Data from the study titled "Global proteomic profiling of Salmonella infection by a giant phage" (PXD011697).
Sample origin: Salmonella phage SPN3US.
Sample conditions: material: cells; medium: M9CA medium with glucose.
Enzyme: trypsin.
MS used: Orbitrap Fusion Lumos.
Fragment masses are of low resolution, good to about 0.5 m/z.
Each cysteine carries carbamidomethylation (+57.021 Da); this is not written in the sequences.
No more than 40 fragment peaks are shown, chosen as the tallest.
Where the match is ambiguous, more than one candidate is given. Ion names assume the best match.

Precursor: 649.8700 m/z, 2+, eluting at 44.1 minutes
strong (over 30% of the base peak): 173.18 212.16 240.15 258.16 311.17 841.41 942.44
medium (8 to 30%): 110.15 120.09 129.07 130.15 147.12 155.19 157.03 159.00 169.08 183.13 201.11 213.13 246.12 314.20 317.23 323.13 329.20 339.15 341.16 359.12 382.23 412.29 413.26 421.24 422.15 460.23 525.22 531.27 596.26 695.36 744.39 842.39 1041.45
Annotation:
841.41	y8
240.15	b3-H2O
942.44	y9
258.16	b3
129.07	a2 or y1-H2O
531.27	y5
421.24	y8++
147.12	y1
157.03	b2
460.23	y4
339.15	b4-H2O
744.39	y7
842.39	y8 13C
246.12	y2
1041.45	y10
329.20	a4
317.23	y3
Putative peptide: VGTVTPNVAE(+14.02)AVK
How sure: 90%
PTMs: methylation on E10
Calculated monoisotopic mass: 1297.7242 Da
Mass error: +1.0 ppm
Share of listed intensity explained: 51%
Bonds covered: 10 of 12
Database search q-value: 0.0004